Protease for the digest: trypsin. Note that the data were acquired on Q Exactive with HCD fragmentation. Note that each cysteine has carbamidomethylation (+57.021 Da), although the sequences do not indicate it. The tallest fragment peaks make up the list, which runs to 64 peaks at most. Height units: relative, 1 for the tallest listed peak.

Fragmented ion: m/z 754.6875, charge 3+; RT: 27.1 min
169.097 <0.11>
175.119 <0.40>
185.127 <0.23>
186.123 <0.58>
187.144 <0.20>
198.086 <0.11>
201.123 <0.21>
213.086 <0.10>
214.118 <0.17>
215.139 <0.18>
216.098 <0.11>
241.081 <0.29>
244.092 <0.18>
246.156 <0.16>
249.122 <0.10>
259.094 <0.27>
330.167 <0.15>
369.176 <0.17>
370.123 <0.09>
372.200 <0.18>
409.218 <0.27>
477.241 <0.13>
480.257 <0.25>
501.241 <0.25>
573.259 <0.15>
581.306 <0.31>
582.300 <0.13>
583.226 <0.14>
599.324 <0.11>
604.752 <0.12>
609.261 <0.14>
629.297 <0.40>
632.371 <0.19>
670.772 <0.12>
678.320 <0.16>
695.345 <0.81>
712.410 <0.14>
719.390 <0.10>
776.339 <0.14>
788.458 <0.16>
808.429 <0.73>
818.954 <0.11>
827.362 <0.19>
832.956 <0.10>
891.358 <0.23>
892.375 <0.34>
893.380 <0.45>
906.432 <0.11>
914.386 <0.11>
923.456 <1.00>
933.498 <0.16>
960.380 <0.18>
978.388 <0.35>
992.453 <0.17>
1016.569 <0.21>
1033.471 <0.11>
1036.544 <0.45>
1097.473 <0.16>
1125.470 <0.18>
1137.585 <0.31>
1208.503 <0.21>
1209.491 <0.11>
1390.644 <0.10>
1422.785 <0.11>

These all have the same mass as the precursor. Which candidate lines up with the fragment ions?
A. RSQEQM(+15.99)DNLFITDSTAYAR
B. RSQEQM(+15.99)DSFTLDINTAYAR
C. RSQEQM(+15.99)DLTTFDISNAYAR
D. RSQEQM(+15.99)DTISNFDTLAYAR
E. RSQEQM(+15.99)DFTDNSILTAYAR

Candidate B.

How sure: 99%
Labelled peaks: [(175.119, "y1"), (187.144, "int TL-CO"), (198.086, "int SQ-H2O"), (215.139, "int TL"), (216.098, "int SQ"), (246.156, "y2"), (249.122, "int FT"), (330.167, "int TLD"), (372.200, "b3"), (409.218, "y3"), (480.257, "y4"), (501.241, "b4"), (581.306, "y5"), (604.752, "b10-H2O++"), (629.297, "b5"), (678.320, "y6-NH3"), (695.345, "y6"), (776.339, "b6"), (808.429, "y7"), (827.362, "b7-CH4SO"), (891.358, "b7"), (906.432, "y8-NH3"), (923.456, "y8"), (960.380, "b8-H2O"), (978.388, "b8"), (1036.544, "y9"), (1097.473, "a9"), (1125.470, "b9"), (1137.585, "y10"), (1208.503, "b10-H2O"), (1209.491, "b10-NH3")]